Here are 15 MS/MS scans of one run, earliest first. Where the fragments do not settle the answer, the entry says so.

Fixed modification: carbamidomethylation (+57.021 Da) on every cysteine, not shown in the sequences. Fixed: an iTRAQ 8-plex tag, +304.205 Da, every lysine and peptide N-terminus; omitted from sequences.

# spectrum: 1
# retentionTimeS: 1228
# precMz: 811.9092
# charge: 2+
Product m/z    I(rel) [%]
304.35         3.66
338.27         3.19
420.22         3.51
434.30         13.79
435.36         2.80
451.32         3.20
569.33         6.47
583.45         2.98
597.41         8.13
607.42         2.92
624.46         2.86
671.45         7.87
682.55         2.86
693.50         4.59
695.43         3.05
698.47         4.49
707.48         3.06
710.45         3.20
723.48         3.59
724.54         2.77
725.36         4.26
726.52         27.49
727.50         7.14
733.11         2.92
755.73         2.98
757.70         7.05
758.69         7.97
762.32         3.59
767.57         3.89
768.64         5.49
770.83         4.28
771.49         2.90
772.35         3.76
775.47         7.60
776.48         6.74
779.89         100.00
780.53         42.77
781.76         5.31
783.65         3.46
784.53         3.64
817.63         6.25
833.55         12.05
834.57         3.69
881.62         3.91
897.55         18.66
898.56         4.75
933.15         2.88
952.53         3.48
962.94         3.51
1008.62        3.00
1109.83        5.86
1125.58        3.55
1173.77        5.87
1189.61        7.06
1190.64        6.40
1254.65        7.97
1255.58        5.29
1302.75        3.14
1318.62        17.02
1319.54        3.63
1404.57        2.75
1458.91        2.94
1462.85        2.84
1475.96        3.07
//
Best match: EYEPEM[Dioxidation]GK
Confidence in the match: fairly high
Other possibilities: none
Modifications: dioxidation on M6
Chemical formula: C56[13C]14H111N15[15N]2O24S
Error: -5.0 ppm
Explained intensity: 26%
Bonds covered: 5 of 7
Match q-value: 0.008
Neutral mass: 1621.804 Da
Explained peaks: 726.52 (b3), 897.55 (y5), 434.30 (b1), 597.41 (b2), 671.45 (y3), 727.50 (b3 isotope), 1189.61 (y7), 569.33 (a2), 1190.64 (y7 isotope), 898.56 (y5 isotope), 698.47 (a3), 952.53 (b5), 451.32 (y1), 1008.62 (y6-H2O), 435.36 (b1 isotope)

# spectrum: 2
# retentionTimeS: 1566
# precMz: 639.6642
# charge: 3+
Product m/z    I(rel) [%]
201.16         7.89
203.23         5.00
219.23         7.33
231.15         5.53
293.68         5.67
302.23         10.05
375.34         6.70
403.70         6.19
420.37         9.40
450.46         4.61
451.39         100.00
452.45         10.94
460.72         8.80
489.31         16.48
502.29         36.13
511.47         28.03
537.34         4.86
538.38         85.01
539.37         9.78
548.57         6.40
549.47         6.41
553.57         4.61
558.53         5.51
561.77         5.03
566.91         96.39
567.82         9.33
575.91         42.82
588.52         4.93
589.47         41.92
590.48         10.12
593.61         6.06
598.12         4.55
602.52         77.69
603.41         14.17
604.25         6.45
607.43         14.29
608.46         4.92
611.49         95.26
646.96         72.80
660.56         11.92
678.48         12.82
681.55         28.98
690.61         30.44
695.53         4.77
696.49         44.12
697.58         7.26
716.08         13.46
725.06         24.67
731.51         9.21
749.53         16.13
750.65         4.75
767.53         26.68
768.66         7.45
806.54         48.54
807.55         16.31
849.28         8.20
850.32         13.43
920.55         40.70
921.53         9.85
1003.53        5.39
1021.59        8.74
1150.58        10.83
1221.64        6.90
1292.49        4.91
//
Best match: DCP[Oxidation]LNTEAASSK
Confidence in the match: medium
Other possibilities: none
Neutral mass: 1915.971 Da
Explained peaks: 451.39 (y1), 566.91 (b7-H2O++), 611.49 (b8++), 538.38 (y2), 602.52 (b8-H2O++), 646.96 (b9++), 806.54 (b4), 696.49 (y4), 575.91 (b7++), 920.55 (b5), 502.29 (b6-H2O++), 690.61 (b10++), 681.55 (b10-H2O++), 511.47 (b6++), 767.53 (y5), 725.06 (b11-H2O++), 807.55 (b4 isotope), 749.53 (y11++ or y5-H2O), 607.43 (y3-H2O), 678.48 (y4-H2O), 660.56 (y10-H2O++), 452.45 (y1 isotope), 1150.58 (b7), 921.53 (b5 isotope), 539.37 (y2 isotope), 420.37 (b1), 1021.59 (b6), 768.66 (y5 isotope), 697.58 (y4 isotope), 1221.64 (b8), 1003.53 (b6-H2O)

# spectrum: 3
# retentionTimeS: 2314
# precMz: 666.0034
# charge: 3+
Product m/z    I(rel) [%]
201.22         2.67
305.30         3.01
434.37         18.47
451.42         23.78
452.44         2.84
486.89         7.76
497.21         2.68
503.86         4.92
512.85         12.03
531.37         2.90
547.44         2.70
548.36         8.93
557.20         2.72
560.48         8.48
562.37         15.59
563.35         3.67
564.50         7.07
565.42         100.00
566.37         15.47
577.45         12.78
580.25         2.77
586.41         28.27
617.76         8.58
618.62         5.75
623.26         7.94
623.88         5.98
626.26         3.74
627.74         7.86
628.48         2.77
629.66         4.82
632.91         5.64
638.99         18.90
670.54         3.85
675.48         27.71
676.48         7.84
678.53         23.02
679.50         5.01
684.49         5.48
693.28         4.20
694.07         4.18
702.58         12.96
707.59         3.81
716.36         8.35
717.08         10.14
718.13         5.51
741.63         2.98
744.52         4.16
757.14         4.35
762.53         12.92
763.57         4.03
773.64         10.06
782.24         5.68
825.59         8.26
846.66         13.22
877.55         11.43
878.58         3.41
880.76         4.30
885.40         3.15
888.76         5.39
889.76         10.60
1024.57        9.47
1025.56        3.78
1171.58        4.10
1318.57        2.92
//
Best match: EQLSDM[Oxidation]M[Dioxidation]MINK
Confidence in the match: very low
Other possibilities: EQLSDM[Dioxidation]MM[Oxidation]INK [very low]; EQLSDMM[Dioxidation]M[Oxidation]INK [very low]
Localization is not certain.
Neutral mass: 1994.988 Da
Explained peaks (first sequence): 565.42 (y2), 675.48 (b3), 451.42 (y1), 678.53 (y3), 434.37 (b1), 562.37 (b2), 566.37 (y2 isotope), 762.53 (b4), 512.85 (b6++), 877.55 (b5), 773.64 (b10++ or y10-NH3++), 1024.57 (b6), 548.36 (y2-NH3), 617.76 (y7++), 560.48 (y6++), 716.36 (b9++), 676.48 (b3 isotope), 486.89 (y5++), 679.50 (y3 isotope), 503.86 (b6-H2O++), 744.52 (b4-H2O), 763.57 (b4 isotope), 707.59 (b9-H2O++), 1025.56 (b6 isotope), 563.35 (b2 isotope), 878.58 (b5 isotope), 1318.57 (b8), 452.44 (y1 isotope), 547.44 (y2-H2O)

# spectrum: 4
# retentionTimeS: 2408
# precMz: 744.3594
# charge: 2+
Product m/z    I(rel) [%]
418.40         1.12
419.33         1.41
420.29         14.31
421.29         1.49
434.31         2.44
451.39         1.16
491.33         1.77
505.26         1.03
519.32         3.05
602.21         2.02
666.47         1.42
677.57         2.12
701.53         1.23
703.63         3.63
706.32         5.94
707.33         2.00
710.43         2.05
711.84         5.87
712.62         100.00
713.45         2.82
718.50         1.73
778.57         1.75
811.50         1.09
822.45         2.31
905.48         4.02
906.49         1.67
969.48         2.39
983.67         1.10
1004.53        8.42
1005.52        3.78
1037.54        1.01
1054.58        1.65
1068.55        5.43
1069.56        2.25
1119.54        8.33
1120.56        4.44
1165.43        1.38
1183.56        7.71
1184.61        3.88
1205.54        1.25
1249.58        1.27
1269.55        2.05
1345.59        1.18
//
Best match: DVM[Oxidation]VW[Dioxidation]SNER
Confidence in the match: low
Other possibilities: none
Neutral mass: 1486.704 Da
Explained peaks: 420.29 (b1), 706.32 (y5-NH3), 1068.55 (y8), 1184.61 (b7), 519.32 (b2), 969.48 (y7), 822.45 (y6), 1069.56 (y8 isotope), 707.33 (y5-NH3 isotope), 491.33 (a2), 421.29 (b1 isotope)

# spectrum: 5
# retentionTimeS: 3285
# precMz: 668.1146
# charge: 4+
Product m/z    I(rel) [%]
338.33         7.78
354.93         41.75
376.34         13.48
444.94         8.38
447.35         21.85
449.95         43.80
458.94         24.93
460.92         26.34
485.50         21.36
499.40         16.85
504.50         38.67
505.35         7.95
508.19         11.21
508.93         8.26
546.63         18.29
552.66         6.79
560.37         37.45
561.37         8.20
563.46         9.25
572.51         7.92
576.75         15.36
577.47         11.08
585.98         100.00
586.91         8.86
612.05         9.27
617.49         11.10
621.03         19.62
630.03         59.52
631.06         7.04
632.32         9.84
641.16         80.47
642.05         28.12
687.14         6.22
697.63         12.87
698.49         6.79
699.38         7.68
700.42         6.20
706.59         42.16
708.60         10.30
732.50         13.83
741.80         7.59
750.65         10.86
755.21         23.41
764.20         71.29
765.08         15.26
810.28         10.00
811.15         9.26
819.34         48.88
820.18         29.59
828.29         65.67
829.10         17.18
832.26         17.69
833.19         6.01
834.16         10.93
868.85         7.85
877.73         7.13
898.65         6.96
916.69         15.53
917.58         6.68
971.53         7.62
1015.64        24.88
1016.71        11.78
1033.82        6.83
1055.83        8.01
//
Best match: AAIGDTT[Dehydrated]VQDIQYSPDTRK
Confidence in the match: low
Other possibilities: AAIGDT[Dehydrated]TVQDIQYSPDTRK [very low]
Localization is not certain.
Neutral mass: 2668.429 Da
Explained peaks (first sequence): 764.20 (y10++), 828.29 (y11++), 630.03 (b10++), 706.59 (y9++), 354.93 (y3++), 504.50 (y6++), 560.37 (b3), 460.92 (y5++), 1015.64 (b8), 447.35 (b2), 621.03 (b10-H2O++), 832.26 (b13++), 916.69 (b7), 732.50 (b5), 376.34 (b1), 1016.71 (b8 isotope), 617.49 (b4), 750.65 (b12++), 708.60 (y3), 563.46 (b9-H2O++), 561.37 (b3 isotope), 1055.83 (y16++), 572.51 (b9++), 877.73 (y12++), 898.65 (b7-H2O), 552.66 (y11+++), 917.58 (b7 isotope)

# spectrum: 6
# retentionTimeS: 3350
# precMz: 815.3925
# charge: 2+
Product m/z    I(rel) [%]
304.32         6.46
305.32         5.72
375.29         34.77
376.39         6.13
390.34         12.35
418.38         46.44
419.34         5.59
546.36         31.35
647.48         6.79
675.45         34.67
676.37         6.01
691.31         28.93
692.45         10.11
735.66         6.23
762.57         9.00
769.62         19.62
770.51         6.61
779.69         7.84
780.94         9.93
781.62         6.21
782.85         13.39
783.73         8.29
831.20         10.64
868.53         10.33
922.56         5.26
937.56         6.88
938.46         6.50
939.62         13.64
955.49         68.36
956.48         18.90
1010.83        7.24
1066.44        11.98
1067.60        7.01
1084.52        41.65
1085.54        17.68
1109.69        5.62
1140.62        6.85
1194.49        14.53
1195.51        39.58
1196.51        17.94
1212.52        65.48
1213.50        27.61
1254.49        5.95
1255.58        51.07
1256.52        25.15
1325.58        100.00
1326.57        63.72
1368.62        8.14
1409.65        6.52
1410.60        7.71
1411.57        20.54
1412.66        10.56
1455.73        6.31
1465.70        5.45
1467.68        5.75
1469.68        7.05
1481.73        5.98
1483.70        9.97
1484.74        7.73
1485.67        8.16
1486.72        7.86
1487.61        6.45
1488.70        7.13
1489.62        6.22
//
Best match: LQESCW[Dioxidation]DLSR
Confidence in the match: fairly high
Other possibilities: none
Modifications: dioxidation on W6
Chemical formula: C61[13C]7H108N19[15N]O24S
Error: -4.1 ppm
Explained intensity: 62%
Bonds covered: 9 of 9
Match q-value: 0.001
Neutral mass: 1628.770 Da
Explained peaks: 955.49 (y7), 1212.52 (y9), 1255.58 (b7), 418.38 (b1), 1084.52 (y8), 1195.51 (y9-NH3), 375.29 (y3), 675.45 (b3), 546.36 (b2), 691.31 (y5-NH3), 1213.50 (y9 isotope), 1256.52 (b7 isotope), 956.48 (y7 isotope), 1196.51 (y9-NH3 isotope), 1085.54 (y8 isotope), 1194.49 (y9-H2O), 390.34 (a1), 1066.44 (y8-H2O), 868.53 (y6), 692.45 (y5-NH3 isotope), 762.57 (b4), 1368.62 (b8), 1067.60 (y8-H2O isotope), 937.56 (y7-H2O), 1140.62 (b6), 647.48 (a3), 1455.73 (b9), 376.39 (y3 isotope), 676.37 (b3 isotope), 419.34 (b1 isotope), 922.56 (b5)

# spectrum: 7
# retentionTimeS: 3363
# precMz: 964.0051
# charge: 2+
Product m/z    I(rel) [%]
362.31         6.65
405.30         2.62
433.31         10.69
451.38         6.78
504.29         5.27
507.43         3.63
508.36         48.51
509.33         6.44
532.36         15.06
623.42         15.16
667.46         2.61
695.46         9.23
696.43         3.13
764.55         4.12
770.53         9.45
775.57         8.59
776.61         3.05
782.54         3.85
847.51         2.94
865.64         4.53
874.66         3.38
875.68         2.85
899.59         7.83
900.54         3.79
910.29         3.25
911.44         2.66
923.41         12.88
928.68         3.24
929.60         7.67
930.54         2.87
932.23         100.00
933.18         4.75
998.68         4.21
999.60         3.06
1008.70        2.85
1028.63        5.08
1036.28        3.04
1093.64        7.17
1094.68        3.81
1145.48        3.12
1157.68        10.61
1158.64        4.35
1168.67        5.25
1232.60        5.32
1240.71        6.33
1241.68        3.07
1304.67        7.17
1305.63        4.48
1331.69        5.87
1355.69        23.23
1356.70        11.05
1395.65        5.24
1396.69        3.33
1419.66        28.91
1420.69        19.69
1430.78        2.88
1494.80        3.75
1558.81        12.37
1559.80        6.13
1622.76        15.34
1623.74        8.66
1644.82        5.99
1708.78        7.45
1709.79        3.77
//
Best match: GAVYSM[Oxidation]VEFN[Deamidated]GK
Confidence in the match: high
Other possibilities: none
Modifications: oxidation on M6 and deamidation on N10
Chemical formula: C72[13C]14H135N19[15N]2O26S
Error: -3.2 ppm
Explained intensity: 48%
Bonds covered: 11 of 11
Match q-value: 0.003
Neutral mass: 1925.996 Da
Explained peaks: 508.36 (y2), 1419.66 (b10), 1420.69 (b10 isotope), 623.42 (y3), 532.36 (b3), 433.31 (b2), 1157.68 (b8), 770.53 (y4), 695.46 (b4), 899.59 (y5), 929.60 (b6), 1304.67 (b9), 451.38 (y1), 362.31 (b1), 509.33 (y2 isotope), 1232.60 (y8), 1395.65 (y9), 1028.63 (b7), 1305.63 (b9 isotope), 1158.64 (b8 isotope), 998.68 (y6), 764.55 (b5-H2O), 782.54 (b5), 900.54 (y5 isotope), 1494.80 (y10), 1396.69 (y9 isotope), 696.43 (b4 isotope), 999.60 (y6 isotope), 930.54 (b6 isotope), 405.30 (a2), 667.46 (a4)

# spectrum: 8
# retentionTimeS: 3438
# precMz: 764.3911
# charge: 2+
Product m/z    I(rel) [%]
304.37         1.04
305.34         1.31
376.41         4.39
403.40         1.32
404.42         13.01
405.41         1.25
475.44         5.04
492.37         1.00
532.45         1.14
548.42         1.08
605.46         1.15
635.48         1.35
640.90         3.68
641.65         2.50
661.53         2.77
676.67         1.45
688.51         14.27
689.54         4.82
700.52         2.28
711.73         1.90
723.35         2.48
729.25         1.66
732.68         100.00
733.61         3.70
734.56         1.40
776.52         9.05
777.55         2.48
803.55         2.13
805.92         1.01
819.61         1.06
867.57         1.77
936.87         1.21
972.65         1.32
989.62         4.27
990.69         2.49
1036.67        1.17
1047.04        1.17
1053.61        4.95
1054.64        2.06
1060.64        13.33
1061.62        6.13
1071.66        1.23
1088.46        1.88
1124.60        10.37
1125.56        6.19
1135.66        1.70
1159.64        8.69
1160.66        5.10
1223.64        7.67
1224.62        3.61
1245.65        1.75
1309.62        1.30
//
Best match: VAGEDM[Oxidation]LVW[Dioxidation]R
Confidence in the match: fairly high
Other possibilities: none
Modifications: oxidation on M6 and dioxidation on W9
Chemical formula: C59[13C]7H106N17[15N]O21S
Error: -1.9 ppm
Explained intensity: 23%
Bonds covered: 7 of 9
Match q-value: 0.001
Neutral mass: 1526.768 Da
Explained peaks: 404.42 (b1), 1124.60 (y9), 776.52 (b5), 1125.56 (y9 isotope), 475.44 (b2), 1053.61 (y8), 376.41 (a1), 661.53 (b4), 777.55 (b5 isotope), 1054.64 (y8 isotope), 1135.66 (b8), 405.41 (b1 isotope), 605.46 (y4), 492.37 (y3)

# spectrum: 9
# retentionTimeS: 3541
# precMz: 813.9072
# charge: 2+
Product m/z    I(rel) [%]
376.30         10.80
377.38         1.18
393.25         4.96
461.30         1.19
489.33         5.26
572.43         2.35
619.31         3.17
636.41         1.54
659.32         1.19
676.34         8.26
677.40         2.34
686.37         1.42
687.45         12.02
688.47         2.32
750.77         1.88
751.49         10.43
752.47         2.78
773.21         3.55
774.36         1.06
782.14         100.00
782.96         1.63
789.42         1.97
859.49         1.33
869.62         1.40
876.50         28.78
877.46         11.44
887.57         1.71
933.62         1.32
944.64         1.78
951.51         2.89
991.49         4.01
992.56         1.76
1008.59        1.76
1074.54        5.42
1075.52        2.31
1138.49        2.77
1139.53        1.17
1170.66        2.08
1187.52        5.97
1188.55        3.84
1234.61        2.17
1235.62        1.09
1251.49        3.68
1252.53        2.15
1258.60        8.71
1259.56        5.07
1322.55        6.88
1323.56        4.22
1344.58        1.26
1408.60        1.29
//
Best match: ALM[Oxidation]DSLGPEW[Dioxidation]R
Confidence in the match: fairly high
Other possibilities: none
Modifications: oxidation on M3 and dioxidation on W10
Chemical formula: C63[13C]7H111N18[15N]O23S
Error: -1.7 ppm
Explained intensity: 37%
Bonds covered: 7 of 10
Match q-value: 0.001
Neutral mass: 1625.800 Da
Explained peaks: 876.50 (y7), 877.46 (y7 isotope), 376.30 (b1), 751.49 (b4), 676.34 (y5), 489.33 (b2), 393.25 (y2), 991.49 (y8), 1251.49 (y10), 619.31 (y4), 951.51 (b6), 752.47 (b4 isotope), 1138.49 (y9), 677.40 (y5 isotope), 1252.53 (y10 isotope), 992.56 (y8 isotope), 1008.59 (b7), 636.41 (b3), 377.38 (b1 isotope), 1139.53 (y9 isotope)

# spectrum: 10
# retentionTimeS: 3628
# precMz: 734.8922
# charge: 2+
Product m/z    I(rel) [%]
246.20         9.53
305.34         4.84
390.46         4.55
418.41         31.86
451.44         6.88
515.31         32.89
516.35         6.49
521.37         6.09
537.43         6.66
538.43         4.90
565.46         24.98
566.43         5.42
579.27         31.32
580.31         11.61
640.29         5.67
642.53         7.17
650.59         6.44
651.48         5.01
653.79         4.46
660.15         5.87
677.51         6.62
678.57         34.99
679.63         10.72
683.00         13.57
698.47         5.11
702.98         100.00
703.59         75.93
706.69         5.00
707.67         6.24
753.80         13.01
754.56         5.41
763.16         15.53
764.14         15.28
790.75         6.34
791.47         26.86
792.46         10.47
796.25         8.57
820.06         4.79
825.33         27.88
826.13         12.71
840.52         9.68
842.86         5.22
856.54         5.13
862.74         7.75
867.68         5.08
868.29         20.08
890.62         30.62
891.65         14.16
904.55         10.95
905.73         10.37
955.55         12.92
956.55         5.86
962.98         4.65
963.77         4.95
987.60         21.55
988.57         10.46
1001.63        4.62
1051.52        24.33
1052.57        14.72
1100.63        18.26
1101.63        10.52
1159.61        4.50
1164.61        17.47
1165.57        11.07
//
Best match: not identified
Neutral mass: 1467.770 Da

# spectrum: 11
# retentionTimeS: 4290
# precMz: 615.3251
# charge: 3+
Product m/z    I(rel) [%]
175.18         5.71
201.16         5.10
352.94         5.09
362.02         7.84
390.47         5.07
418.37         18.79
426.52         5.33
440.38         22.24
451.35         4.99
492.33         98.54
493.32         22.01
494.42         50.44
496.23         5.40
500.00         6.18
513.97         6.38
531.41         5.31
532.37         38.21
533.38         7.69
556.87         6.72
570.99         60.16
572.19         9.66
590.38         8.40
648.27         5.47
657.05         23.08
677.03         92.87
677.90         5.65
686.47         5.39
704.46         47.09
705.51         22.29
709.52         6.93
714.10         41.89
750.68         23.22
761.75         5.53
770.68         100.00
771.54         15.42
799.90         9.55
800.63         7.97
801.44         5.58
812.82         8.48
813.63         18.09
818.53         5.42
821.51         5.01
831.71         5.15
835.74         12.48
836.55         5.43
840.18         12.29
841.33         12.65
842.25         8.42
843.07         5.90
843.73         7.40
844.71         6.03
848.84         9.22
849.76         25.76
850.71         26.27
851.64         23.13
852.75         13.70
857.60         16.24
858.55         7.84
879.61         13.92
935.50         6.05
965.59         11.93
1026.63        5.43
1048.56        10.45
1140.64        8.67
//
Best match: INPVEFNPDFVAR with a sodium ion in place of a proton (+21.982 Da); the site is not settled
Confidence in the match: fairly high
Other possibilities: none
Neutral mass: 1842.953 Da
Explained peaks: 492.33 (y4), 677.03 (b9++), 570.99 (b7++), 704.46 (y6), 714.10 (y12++), 532.37 (b2), 750.68 (b10++), 657.05 (y11++), 705.51 (y6 isotope), 440.38 (b5++), 493.32 (y4 isotope), 418.37 (b1), 879.61 (b5), 835.74 (b12++), 965.59 (y8), 799.90 (b11++), 1140.64 (b7), 590.38 (y5-NH3), 533.38 (b2 isotope), 513.97 (b6++), 175.18 (y1), 1026.63 (b6), 818.53 (y7), 686.47 (y6-H2O), 352.94 (y6++)

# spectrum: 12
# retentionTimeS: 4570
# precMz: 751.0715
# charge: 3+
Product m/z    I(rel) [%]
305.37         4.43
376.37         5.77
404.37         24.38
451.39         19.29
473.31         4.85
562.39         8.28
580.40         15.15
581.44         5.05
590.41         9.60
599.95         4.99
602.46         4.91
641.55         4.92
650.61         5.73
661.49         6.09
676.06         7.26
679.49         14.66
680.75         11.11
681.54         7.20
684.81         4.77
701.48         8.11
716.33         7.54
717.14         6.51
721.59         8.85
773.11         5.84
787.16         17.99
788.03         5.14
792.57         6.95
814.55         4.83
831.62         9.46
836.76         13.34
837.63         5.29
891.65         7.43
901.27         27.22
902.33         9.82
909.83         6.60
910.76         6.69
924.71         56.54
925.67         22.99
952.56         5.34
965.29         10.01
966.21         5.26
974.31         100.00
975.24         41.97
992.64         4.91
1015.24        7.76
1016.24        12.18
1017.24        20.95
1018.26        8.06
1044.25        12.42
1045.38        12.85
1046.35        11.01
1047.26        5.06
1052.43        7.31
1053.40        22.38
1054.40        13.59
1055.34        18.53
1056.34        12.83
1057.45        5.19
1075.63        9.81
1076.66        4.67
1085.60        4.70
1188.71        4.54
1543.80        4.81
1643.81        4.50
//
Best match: not identified
Neutral mass: 2250.193 Da

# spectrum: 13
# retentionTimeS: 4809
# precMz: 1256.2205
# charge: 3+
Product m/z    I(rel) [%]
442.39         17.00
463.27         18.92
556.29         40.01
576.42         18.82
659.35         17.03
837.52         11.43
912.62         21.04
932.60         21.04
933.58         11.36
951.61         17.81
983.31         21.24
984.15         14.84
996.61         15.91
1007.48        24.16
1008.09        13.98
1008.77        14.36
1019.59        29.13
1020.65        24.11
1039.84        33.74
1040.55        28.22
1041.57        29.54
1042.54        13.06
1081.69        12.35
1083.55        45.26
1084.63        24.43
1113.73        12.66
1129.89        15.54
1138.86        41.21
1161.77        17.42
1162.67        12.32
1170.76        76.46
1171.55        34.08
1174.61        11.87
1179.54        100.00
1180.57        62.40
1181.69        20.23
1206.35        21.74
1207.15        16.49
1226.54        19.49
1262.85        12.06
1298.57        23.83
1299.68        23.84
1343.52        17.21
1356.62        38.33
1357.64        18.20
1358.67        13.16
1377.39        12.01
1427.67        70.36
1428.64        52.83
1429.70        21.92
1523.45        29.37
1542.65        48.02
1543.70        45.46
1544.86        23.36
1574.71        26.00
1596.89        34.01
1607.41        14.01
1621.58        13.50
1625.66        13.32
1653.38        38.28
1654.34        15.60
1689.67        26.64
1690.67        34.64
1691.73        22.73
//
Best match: HNPSTAEEQEMM[Dioxidation]ENLFDALCSCLM[Oxidation]LSSNR
Confidence in the match: low
Other possibilities: HNPSTAEEQEM[Dioxidation]MENLFDALCSCLM[Oxidation]LSSNR [low]
Localization is not certain.
Neutral mass: 3765.640 Da
Explained peaks (first sequence): 1170.76 (b17++ or y19++), 1427.67 (y12 or b10), 1542.65 (y13), 1543.70 (y13 isotope), 1083.55 (y9), 556.29 (b2), 1356.62 (y11), 1690.67 (y14 isotope), 1039.84 (b15++), 1041.57 (b7), 1689.67 (y14), 1084.63 (y9 isotope), 1298.57 (b9), 1206.35 (b18++), 983.31 (b14++), 912.62 (b6), 463.27 (y4), 576.42 (y5), 1357.64 (y11 isotope), 442.39 (b1), 996.61 (y8), 1042.54 (b7 isotope), 1262.85 (b19++)

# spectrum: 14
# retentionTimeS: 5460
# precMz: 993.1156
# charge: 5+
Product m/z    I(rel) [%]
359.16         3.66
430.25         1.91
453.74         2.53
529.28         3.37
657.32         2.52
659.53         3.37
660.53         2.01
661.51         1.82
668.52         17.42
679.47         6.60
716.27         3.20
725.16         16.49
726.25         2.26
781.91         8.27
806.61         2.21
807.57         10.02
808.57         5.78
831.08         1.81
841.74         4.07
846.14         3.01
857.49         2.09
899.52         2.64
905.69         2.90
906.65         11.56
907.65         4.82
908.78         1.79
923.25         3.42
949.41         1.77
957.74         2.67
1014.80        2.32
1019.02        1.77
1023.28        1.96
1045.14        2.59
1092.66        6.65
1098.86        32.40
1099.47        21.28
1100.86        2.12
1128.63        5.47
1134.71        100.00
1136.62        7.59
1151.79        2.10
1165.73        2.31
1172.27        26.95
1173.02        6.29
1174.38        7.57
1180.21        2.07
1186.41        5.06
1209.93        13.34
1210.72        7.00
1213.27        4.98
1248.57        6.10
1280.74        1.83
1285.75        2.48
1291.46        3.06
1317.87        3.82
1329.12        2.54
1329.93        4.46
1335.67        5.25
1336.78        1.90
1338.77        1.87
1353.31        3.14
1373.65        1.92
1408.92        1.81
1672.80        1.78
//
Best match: SSSLQVADQDLLPP[Oxidation]FHPYQPLECIVEETEGKLNELGQR
Confidence in the match: very low
Other possibilities: SSSLQVADQDLLP[Oxidation]PFHPYQPLECIVEETEGKLNELGQR [very low]; SSSLQVADQDLLPPFHP[Oxidation]YQPLECIVEETEGKLNELGQR [very low]; SSSLQVADQDLLPPFHPYQP[Oxidation]LECIVEETEGKLNELGQR [very low]
Localization is not certain.
Neutral mass: 4960.542 Da
Explained peaks (first sequence): 1134.71 (y26+++), 1172.27 (y27+++), 668.52 (b10++), 1209.93 (y28+++), 906.65 (b6), 807.57 (b5), 781.91 (b12++), 1092.66 (b8), 679.47 (b4), 808.57 (b5 isotope), 1335.67 (b10), 907.65 (b6 isotope), 1336.78 (b10 isotope)

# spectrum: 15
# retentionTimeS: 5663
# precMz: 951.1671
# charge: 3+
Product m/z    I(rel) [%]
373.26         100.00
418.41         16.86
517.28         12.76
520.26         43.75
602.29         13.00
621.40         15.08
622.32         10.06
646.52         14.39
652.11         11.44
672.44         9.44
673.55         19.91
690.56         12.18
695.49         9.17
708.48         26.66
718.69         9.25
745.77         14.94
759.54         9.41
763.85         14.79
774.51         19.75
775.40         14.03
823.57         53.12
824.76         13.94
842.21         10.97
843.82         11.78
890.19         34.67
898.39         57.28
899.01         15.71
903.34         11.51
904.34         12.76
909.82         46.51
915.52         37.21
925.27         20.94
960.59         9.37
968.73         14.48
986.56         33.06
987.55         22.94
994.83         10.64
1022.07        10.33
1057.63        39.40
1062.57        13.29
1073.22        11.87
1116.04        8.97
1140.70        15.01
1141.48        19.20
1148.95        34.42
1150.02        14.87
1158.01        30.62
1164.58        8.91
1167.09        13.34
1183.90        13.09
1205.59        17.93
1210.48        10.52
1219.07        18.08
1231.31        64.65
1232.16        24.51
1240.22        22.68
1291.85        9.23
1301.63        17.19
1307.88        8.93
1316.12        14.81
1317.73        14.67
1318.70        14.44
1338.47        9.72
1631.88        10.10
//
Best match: LVSIGYP[Oxidation]QELLNFAYDSTFPTR
Confidence in the match: low
Other possibilities: none
Neutral mass: 2850.479 Da
Explained peaks: 373.26 (y3), 1231.31 (b19-H2O++), 898.39 (b13++), 823.57 (y7), 520.26 (y4), 1057.63 (y9), 986.56 (y8), 1158.01 (b18-H2O++), 708.48 (y6), 987.55 (y8 isotope), 1240.22 (b19++), 774.51 (b5), 1301.63 (y11-NH3), 418.41 (b1), 621.40 (y5), 1307.88 (b9)

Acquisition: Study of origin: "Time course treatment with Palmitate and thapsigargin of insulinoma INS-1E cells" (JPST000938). Material from Rattus rattus was analysed. Recorded for this sample: material: INS-1E insulinoma cells; strain: INS-1E. Enzymatic digestion was performed using trypsin. Measured on LTQ Orbitrap Velos (CID). MS2 resolution: low (0.5 m/z tolerance).